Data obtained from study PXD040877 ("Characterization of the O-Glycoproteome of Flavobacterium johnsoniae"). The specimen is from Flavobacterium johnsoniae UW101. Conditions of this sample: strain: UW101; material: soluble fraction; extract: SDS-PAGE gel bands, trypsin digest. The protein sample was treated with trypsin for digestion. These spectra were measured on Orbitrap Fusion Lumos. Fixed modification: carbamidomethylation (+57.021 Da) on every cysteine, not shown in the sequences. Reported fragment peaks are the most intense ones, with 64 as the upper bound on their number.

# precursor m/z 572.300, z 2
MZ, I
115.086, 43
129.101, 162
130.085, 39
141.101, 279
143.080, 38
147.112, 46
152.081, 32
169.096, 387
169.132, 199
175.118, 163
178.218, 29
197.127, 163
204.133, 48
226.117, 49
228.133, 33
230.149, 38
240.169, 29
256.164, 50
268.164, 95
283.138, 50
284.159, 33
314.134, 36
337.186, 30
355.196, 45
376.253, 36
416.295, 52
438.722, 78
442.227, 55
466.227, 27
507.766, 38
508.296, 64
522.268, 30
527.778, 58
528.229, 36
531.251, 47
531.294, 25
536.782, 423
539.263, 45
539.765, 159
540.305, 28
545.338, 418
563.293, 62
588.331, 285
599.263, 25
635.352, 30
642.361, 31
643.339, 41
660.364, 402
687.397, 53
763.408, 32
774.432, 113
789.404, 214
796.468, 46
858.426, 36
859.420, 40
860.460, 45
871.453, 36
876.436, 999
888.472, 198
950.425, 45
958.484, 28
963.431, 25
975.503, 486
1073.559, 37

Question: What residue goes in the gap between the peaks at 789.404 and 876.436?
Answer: The peaks are 87.032 apart, matching serine (S) with residue mass 87.032.

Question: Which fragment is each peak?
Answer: 876.436 -> y7 | 975.503 -> y8 | 536.782 -> y9++ | 545.338 -> y4 | 660.364 -> y5 | 169.096 -> b2 | 141.101 -> a2 | 789.404 -> y6 | 169.132 -> int PV-CO | 175.118 -> y1 | 197.127 -> int PV | 268.164 -> b3 | 438.722 -> y7++ | 563.293 -> precursor-H2O++ | 527.778 -> y9-H2O++ | 416.295 -> y3 | 355.196 -> b4 | 643.339 -> y5-NH3 | 528.229 -> int PVSEN[Deamidated] | 858.426 -> y7-H2O | 284.159 -> int PVS | 337.186 -> b4-H2O | 240.169 -> a3 | 958.484 -> y8-NH3 | 466.227 -> b5-H2O | 599.263 -> b6

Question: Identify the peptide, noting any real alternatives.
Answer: APVSEN[Deamidated]ELKR (99%)

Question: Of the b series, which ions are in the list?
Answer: b2, b3, b4 and b6.